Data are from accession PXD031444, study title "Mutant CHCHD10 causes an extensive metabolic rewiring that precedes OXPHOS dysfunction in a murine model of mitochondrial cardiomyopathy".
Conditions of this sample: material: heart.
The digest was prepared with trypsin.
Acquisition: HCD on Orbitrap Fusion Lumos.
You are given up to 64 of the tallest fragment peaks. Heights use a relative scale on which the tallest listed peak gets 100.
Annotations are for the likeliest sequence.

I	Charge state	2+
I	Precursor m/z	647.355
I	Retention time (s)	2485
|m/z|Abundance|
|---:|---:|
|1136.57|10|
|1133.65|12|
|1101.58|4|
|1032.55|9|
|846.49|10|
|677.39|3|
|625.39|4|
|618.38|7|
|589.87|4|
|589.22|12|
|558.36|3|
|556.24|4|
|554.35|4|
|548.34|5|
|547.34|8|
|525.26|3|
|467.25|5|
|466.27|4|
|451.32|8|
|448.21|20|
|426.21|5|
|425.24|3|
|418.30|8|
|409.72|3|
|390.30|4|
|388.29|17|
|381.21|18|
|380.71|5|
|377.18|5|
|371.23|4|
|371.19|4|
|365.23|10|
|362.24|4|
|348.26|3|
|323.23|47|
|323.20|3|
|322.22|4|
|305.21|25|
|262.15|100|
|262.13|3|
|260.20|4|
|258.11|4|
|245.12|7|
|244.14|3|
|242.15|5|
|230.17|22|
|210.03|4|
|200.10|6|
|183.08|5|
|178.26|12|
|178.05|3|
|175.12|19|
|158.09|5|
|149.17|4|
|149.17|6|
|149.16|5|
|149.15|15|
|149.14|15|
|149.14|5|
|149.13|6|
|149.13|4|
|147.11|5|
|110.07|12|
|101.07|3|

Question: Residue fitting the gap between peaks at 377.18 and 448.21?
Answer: Spacing 71.03 -> alanine (A), residue mass 71.04.

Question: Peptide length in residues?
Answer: 9 amino acid residues.

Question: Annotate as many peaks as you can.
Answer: {"y1 +R": 175.12, "y2 +S": 262.15, "y3 +N[Deamidated]": 377.18, "y4 +A": 448.21, "b1 +[TMTpro]-L": 418.30, "b2 +E": 547.34, "b3 +A": 618.38, "b5 +LD": 846.49, "b7 +AN[Deamidated]": 1032.55, "y1-NH3": 158.09, "y2-H2O": 244.14, "y2-NH3": 245.12, "b8-H2O": 1101.58, "a1": 390.30, "internal ALDA": 371.19, "cleaved tag": 305.21}

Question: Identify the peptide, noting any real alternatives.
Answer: [TMTpro]-LEALDAN[Deamidated]SR
ID confidence: very high

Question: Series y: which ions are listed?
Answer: y1, y2, y3 and y4.